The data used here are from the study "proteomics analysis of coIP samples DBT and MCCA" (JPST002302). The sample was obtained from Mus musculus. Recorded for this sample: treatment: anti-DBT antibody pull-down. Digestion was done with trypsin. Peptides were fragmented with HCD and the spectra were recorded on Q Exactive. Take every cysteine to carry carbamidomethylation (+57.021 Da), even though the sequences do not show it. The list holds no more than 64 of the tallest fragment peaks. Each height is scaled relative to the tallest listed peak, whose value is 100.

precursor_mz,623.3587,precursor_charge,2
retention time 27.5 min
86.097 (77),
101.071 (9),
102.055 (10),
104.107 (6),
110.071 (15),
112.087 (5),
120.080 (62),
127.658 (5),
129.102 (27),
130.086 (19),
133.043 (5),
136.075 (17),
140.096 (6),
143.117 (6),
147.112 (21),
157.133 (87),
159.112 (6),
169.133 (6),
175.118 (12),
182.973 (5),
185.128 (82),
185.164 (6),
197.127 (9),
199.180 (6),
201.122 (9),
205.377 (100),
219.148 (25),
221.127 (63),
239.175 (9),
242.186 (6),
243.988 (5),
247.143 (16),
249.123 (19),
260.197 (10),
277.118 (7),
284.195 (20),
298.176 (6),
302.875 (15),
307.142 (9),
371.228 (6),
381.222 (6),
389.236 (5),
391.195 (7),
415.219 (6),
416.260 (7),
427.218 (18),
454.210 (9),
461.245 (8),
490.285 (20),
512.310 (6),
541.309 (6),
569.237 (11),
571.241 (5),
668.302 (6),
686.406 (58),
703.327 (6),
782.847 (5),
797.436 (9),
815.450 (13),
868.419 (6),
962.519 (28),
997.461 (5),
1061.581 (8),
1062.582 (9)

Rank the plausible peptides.
ALVFQ(+0.98)PVTELK (confidence 99%)

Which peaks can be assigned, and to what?
86.097	immonium L/I
102.055	immonium E
120.080	immonium F
129.102	y1-H2O
130.086	y1-NH3
147.112	y1
157.133	a2
169.133	int. PV-CO
185.128	b2
197.127	int. PV
201.122	int. VT
219.148	int. VF-CO
242.186	y2-H2O
247.143	int. VF
249.123	int. FQ(+0.98)-CO
260.197	y2
277.118	int. FQ(+0.98)
284.195	b3
298.176	int. PVT
371.228	y3-H2O
389.236	y3
427.218	int. Q(+0.98)PVT
490.285	y4
686.406	y6
797.436	y7-H2O
815.450	y7
962.519	y8
1061.581	y9
1062.582	y9 isotope

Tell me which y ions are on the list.
y1, y2, y3, y4, y6, y7, y8 and y9.